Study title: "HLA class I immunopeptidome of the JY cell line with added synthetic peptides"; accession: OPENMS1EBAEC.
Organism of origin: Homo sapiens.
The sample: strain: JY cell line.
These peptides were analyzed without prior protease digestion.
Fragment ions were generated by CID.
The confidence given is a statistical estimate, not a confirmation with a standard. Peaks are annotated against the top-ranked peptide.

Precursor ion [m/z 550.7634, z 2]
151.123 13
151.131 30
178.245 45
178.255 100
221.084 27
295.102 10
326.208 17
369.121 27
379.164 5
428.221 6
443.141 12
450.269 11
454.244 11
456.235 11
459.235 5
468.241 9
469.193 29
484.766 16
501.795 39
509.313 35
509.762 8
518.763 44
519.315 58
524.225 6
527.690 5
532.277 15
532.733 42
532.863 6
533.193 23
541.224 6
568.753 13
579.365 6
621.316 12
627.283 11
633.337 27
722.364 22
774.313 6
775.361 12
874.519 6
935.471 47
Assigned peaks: b9 (935.471), prec-CH4SO++ (518.763), b6 (722.364), b5 (621.316), b4-H2O (456.235), y6 (627.283), b9++ (468.241), b9-H2O++ (459.235), y4 (379.164)
First choice: [Gln->pyro-Glu]-QPKHFTGGVM[Oxidation]
Reliability: very likely, 90%
PTMs: cyclisation to pyroglutamate on the N-terminus and oxidation on M10 | Formula: C49H73N13O14S | Calculated monoisotopic mass: 1099.5121 Da | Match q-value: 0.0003 | Neutral mass: 1099.512 Da